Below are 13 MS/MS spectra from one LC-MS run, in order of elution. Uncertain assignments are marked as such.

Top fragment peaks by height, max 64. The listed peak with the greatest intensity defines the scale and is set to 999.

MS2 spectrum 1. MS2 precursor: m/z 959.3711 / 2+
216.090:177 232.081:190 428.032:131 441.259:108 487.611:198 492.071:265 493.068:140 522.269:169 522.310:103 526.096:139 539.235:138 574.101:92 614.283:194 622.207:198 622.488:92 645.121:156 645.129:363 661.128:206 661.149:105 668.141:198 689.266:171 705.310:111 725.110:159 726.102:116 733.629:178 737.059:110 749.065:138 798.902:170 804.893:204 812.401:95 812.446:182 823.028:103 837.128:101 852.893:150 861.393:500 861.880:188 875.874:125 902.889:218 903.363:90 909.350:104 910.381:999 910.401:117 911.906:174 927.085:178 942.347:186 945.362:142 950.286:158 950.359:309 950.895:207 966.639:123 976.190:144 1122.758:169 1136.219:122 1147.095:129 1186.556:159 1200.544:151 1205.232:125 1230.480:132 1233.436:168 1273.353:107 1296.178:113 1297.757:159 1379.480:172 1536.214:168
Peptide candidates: {"SRKS(+79.97)PS(+79.97)PAGGGSS(+79.97)PYSR": 0.30, "S(+79.97)RKSPS(+79.97)PAGGGSS(+79.97)PYSR": 0.15, "SRKS(+79.97)PSPAGGGS(+79.97)S(+79.97)PYSR": 0.10, "SRKS(+79.97)PS(+79.97)PAGGGSSPY(+79.97)SR": 0.05}
Ions assigned, assuming the first: [(441.259, "b4-98"), (522.269, "y4"), (539.235, "b4"), (689.266, "y5"), (705.310, "b6-98"), (910.381, "p-98^2"), (950.359, "p-18^2"), (1379.480, "y13")]

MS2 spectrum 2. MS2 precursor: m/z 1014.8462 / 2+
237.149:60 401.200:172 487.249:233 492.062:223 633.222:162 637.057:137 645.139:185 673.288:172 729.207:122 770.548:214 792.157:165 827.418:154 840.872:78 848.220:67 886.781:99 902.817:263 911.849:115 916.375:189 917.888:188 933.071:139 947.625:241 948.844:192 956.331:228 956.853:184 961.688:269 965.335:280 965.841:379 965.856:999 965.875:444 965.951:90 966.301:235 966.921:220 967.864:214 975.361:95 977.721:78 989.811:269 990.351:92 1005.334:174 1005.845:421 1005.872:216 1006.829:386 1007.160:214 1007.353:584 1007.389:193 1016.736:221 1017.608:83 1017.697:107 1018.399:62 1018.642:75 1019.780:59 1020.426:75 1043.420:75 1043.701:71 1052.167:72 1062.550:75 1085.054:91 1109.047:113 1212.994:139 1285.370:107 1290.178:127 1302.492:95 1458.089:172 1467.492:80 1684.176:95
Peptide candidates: no peptide assigned

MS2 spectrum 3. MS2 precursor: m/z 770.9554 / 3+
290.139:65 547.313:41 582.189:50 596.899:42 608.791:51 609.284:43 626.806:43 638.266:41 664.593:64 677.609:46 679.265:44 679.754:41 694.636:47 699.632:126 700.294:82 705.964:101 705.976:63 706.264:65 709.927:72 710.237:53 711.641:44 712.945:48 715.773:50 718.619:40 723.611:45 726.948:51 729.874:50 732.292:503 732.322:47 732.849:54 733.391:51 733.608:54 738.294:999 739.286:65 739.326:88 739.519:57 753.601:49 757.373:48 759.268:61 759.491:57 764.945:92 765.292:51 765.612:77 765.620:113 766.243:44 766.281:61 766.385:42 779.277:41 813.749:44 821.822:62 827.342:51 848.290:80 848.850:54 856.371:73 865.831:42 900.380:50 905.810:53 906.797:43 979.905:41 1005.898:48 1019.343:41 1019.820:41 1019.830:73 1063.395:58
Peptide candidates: {"GQS(+79.97)QTS(+79.97)PDHRSDTSS(+79.97)PEVR": 0.15, "GQSQT(+79.97)S(+79.97)PDHRSDTSS(+79.97)PEVR": 0.05, "GQSQTS(+79.97)PDHRS(+79.97)DTSS(+79.97)PEVR": 0.05, "GQS(+79.97)QTS(+79.97)PDHRSDTS(+79.97)SPEVR": 0.05}
Ions assigned, assuming the first: [(626.806, "y11-98^2"), (732.849, "y13-98^2"), (738.294, "p-98^3"), (779.277, "b13^2"), (1019.343, "b17^2"), (1063.395, "y17^2")]

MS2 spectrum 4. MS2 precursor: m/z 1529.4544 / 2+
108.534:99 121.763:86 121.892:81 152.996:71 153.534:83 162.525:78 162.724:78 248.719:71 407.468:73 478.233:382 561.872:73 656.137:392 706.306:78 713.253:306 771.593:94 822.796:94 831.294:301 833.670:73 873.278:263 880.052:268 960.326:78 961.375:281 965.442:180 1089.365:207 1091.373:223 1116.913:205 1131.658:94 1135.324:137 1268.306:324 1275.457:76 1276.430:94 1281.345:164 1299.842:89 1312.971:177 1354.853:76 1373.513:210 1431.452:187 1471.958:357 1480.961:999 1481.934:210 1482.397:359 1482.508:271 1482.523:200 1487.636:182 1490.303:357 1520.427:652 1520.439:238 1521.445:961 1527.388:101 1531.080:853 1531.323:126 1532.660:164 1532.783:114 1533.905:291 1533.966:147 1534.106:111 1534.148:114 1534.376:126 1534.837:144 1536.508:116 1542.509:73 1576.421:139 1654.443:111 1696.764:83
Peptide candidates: {"EDDS(+79.97)EGEES(+79.97)EEEEEGEEEGS(+79.97)ESESR": 0.30, "EDDS(+79.97)EGEES(+79.97)EEEEEGEEEGSESES(+79.97)R": 0.05}
Ions assigned, assuming the first: [(478.233, "y4"), (656.137, "b5"), (822.796, "y14-18^2"), (831.294, "y7"), (873.278, "b8-98"), (960.326, "y8"), (1089.365, "y9"), (1275.457, "y11"), (1520.439, "p-18^2"), (1654.443, "b13")]

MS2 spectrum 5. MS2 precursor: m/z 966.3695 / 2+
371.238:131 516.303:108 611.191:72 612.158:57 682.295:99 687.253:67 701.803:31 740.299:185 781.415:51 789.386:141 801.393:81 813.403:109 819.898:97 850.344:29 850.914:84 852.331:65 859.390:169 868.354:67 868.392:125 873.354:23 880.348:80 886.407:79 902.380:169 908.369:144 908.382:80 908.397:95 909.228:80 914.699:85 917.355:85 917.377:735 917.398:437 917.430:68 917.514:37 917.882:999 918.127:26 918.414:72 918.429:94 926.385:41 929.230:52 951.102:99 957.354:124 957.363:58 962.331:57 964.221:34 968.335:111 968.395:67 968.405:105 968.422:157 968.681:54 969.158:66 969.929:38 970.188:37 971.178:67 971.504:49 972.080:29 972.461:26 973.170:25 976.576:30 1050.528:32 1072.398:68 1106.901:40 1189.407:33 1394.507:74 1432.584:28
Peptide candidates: {"S(+79.97)SARLSQSS(+79.97)QDSS(+79.97)PVR": 0.10, "SS(+79.97)ARLSQSS(+79.97)QDSS(+79.97)PVR": 0.10, "SSARLS(+79.97)QSS(+79.97)QDSS(+79.97)PVR": 0.10, "S(+79.97)SARLSQS(+79.97)SQDSS(+79.97)PVR": 0.05}
Ions assigned, assuming the first: [(371.238, "y3"), (682.295, "b6"), (740.299, "y6"), (850.344, "y7-18"), (868.354, "y7"), (880.348, "b8-17"), (917.377, "p-98^2"), (957.363, "p-18^2"), (1394.507, "b12")]

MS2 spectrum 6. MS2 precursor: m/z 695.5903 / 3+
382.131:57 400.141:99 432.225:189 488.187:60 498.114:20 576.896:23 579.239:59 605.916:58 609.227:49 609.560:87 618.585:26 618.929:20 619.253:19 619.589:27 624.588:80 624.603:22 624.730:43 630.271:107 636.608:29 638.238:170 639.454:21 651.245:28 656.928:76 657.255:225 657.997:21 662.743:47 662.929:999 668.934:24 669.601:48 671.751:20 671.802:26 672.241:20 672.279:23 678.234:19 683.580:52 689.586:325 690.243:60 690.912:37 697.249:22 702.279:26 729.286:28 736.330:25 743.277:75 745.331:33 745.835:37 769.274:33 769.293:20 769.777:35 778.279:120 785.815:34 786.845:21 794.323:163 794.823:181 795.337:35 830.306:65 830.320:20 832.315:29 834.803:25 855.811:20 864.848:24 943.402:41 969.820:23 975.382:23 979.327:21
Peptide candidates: {"DGSGT(+79.97)PSRHS(+79.97)LSGSS(+79.97)PGMK": 0.40, "DGS(+79.97)GTPSRHS(+79.97)LSGSS(+79.97)PGMK": 0.30}
Ions assigned, assuming the first: [(400.141, "b5-98"), (432.225, "y4"), (488.187, "b9^2"), (498.114, "b5"), (579.239, "b11-98^2"), (609.227, "y16^3"), (609.560, "y16^3 13C"), (638.238, "y17^3"), (662.743, "b12-18^2"), (662.929, "p-98^3"), (671.751, "b12^2"), (689.586, "p-18^3"), (702.279, "y12^2"), (743.277, "y7"), (745.331, "y14-98^2"), (745.835, "y14-98^2 13C"), (778.279, "b15-98^2"), (785.815, "y14-17^2"), (794.323, "y14^2"), (794.823, "y14^2 13C"), (830.306, "y8"), (943.402, "y9"), (969.820, "b18^2"), (975.382, "b9")]

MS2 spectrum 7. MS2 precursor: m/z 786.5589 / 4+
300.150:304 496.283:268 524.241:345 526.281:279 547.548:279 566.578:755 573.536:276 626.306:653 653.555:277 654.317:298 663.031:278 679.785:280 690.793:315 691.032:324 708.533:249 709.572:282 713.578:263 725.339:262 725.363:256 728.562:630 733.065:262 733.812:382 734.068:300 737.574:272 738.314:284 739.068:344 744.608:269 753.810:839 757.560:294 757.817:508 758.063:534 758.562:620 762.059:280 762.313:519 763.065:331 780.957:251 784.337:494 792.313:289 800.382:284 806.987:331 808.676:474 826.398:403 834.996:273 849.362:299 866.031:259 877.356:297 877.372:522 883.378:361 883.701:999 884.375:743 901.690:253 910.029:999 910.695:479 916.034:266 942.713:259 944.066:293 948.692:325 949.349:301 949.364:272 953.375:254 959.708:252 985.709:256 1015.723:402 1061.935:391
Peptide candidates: {"VAEPGAEATS(+79.97)S(+79.97)TGEESGS(+79.97)EHPPAVPMHNK": 0.10, "VAEPGAEATS(+79.97)S(+79.97)TGEES(+79.97)GSEHPPAVPMHNK": 0.10, "VAEPGAEATSS(+79.97)T(+79.97)GEESGS(+79.97)EHPPAVPMHNK": 0.05, "VAEPGAEATSS(+79.97)T(+79.97)GEES(+79.97)GSEHPPAVPMHNK": 0.05}
Ions assigned, assuming the first: [(300.150, "b3"), (626.306, "y5"), (654.317, "b7"), (725.339, "b8"), (725.363, "y6"), (762.059, "p-98^4"), (762.313, "p-98^4 13C"), (784.337, "y14^2"), (826.398, "b9"), (948.692, "y26^3")]

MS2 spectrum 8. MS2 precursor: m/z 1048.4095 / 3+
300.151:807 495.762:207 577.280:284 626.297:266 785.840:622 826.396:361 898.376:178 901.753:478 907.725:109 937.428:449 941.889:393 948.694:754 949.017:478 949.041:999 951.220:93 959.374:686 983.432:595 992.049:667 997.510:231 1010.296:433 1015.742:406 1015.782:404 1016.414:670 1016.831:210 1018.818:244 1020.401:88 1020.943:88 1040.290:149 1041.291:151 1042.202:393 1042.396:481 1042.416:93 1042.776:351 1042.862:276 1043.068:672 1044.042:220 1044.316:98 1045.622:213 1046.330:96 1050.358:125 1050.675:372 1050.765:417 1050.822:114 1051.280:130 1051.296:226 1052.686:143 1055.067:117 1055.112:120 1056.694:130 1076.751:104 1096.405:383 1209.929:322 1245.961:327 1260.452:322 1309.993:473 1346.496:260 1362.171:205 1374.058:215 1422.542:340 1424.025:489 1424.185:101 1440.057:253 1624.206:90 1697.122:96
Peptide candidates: unknown

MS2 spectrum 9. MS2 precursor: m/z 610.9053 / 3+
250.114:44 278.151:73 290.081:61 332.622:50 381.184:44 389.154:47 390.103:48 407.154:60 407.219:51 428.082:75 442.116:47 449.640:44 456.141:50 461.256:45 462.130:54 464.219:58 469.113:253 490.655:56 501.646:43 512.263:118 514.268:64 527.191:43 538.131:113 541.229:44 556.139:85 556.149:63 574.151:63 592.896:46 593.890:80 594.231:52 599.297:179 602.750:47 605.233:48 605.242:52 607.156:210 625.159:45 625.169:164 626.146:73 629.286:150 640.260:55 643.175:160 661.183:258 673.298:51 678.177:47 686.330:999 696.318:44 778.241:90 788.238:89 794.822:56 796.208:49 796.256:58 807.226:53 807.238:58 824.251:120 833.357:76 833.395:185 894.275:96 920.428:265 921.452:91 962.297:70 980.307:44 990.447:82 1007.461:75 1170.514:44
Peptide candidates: {"ENY(+79.97)SSYSSFSSPHMK": 0.99}
Modifications: phosphorylation on Y3; Bond coverage: 9 of 14; Organism: Homo sapiens
Ions assigned: [(278.151, "y2"), (469.113, "b3-18"), (512.263, "y4"), (556.139, "b4-18"), (574.151, "b4"), (599.297, "y5"), (605.233, "p-17^3"), (629.286, "y11^2"), (643.175, "b5-18"), (661.183, "b5"), (686.330, "y6"), (796.256, "a6"), (807.226, "b6-17"), (824.251, "b6"), (833.395, "y7"), (920.428, "y8"), (980.307, "b8-18"), (990.447, "y9-17"), (1007.461, "y9"), (1170.514, "y10")]

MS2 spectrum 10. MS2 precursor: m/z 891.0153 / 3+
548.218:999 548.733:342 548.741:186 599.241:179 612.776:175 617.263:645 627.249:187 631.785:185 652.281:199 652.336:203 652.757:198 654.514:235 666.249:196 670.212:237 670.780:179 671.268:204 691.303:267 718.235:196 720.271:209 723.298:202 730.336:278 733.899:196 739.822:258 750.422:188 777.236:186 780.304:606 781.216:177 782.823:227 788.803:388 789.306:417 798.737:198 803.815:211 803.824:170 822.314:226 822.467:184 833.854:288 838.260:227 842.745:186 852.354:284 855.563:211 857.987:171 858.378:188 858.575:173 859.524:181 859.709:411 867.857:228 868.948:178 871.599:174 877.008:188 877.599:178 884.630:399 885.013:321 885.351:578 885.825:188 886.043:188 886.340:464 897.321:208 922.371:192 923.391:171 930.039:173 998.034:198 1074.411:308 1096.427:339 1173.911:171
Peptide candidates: not identified

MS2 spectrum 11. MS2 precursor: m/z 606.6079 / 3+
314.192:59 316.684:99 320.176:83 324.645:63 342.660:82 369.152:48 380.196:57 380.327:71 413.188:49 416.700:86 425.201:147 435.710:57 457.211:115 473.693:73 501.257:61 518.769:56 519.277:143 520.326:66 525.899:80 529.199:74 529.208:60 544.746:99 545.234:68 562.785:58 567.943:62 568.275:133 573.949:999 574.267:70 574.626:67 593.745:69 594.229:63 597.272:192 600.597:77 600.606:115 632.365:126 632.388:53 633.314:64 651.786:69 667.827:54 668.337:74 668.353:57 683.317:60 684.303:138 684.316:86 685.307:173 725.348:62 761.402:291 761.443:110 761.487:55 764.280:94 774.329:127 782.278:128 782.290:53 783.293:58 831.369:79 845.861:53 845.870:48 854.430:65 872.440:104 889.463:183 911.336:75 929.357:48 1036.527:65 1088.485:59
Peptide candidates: {"NRN(+0.98)AS(+79.97)ASFQELEDKK": 0.60, "N(+0.98)RNAS(+79.97)ASFQELEDKK": 0.25}
Organism: Homo sapiens
Ions assigned, assuming the first: [(316.684, "y5^2"), (342.660, "b7-98^2"), (369.152, "b3-17"), (457.211, "b4"), (501.257, "y4-18"), (518.769, "y8^2"), (519.277, "y4"), (529.208, "b9^2"), (544.746, "b10-98^2"), (573.949, "p-98^3"), (597.272, "b6-98"), (600.606, "p-18^3"), (632.365, "y5"), (667.827, "y12-98^2"), (684.303, "b7-98"), (725.348, "y13-98^2"), (761.402, "y6"), (764.280, "b7-18"), (774.329, "y13^2"), (782.278, "b7"), (831.369, "b8-98"), (872.440, "y7-17"), (889.463, "y7"), (911.336, "b8-18"), (929.357, "b8"), (1036.527, "y8"), (1088.485, "b10-98")]

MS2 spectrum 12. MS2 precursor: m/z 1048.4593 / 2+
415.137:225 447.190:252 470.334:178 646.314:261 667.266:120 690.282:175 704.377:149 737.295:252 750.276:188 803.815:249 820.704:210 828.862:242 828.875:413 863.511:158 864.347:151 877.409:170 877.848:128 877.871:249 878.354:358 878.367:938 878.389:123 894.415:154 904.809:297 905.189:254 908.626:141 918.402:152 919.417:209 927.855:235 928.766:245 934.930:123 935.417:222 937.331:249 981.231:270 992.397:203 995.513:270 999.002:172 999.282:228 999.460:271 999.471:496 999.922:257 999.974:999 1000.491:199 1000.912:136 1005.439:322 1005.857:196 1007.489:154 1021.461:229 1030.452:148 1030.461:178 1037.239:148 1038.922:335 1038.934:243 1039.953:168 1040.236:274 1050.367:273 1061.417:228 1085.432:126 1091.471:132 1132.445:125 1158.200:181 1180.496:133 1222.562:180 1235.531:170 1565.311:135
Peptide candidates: {"VELPS(+79.97)EEQVSGSQGPSEEK": 0.45, "VELPSEEQVS(+79.97)GSQGPSEEK": 0.05}
Ions assigned, assuming the first: [(646.314, "y6"), (828.875, "y16-98^2"), (864.347, "b7"), (877.871, "y16^2"), (894.415, "b8-98"), (918.402, "y9"), (992.397, "b8"), (999.471, "p-98^2"), (999.974, "p-98^2 13C"), (1005.439, "y10"), (1039.953, "p-17^2"), (1091.471, "b9"), (1235.531, "b11")]

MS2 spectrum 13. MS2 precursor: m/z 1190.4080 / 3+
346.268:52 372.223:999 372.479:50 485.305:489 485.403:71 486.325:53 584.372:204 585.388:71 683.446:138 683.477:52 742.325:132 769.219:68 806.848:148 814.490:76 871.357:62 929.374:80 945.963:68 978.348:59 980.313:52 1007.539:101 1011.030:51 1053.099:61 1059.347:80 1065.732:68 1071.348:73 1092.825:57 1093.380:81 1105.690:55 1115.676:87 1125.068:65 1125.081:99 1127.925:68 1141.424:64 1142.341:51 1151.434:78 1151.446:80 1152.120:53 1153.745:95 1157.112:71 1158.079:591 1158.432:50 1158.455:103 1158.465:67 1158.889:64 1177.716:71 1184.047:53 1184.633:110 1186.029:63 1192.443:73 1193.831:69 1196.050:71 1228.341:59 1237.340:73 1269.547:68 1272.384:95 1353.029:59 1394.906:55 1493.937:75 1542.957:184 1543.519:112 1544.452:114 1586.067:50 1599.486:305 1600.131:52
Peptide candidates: {"EVEEDS(+79.97)EDEEM(+15.99)SEDEEDDS(+79.97)S(+79.97)GEEVVIPQK": 0.35, "EVEEDS(+79.97)EDEEM(+15.99)S(+79.97)EDEEDDS(+79.97)SGEEVVIPQK": 0.10, "EVEEDS(+79.97)EDEEM(+15.99)S(+79.97)EDEEDDSS(+79.97)GEEVVIPQK": 0.10}
Ions assigned, assuming the first: [(372.223, "y3"), (485.305, "y4"), (584.372, "y5"), (683.446, "y6"), (769.219, "b6"), (1071.348, "y26^3"), (1141.424, "y19-17^2"), (1142.341, "b9")]

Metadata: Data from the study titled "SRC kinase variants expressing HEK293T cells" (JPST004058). The analysed material came from Homo sapiens. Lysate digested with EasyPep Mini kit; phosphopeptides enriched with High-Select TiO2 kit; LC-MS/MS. Recorded for this sample: strain: HEK293T; material: cell lysate; extract: TiO2 phosphopeptide enrichment. Digestion of the proteins employed trypsin.